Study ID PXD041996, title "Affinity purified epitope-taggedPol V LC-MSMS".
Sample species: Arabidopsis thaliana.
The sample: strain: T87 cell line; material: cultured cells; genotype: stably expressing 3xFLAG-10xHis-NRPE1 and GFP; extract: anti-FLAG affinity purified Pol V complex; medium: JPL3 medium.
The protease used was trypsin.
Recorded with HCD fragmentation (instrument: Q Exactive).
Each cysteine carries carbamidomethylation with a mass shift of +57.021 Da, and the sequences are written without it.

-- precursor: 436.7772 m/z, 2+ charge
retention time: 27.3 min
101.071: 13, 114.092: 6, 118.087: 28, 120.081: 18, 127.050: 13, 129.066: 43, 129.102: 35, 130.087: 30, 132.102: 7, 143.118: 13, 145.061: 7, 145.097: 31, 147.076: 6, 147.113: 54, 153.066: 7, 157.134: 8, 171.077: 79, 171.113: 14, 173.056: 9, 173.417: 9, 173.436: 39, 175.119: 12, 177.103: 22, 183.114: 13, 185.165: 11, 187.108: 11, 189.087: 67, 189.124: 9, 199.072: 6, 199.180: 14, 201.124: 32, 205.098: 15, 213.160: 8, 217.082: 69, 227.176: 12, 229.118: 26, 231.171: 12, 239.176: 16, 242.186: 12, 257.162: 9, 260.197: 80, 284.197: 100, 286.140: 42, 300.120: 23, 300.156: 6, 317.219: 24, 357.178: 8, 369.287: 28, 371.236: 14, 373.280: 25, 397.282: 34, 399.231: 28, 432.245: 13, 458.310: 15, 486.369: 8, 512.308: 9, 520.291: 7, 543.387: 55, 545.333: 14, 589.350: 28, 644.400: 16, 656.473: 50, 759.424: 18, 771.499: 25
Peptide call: TDLGLILK [99%]
PTMs: none
Formula: C40H73N9O12
Intensity explained: 46%
Bond coverage: 7 of 7
Peak labels:
y1: 147.113
y2: 260.197
y3: 373.280
y4: 486.369
y5: 543.387
y6: 656.473
y7: 771.499
b2: 217.082
y1-H2O: 129.102
y1-NH3: 130.087
y2-H2O: 242.186
b2-H2O: 199.072
a2: 189.087
internal LGL: 284.197
internal DLG: 286.140
internal LGLI: 397.282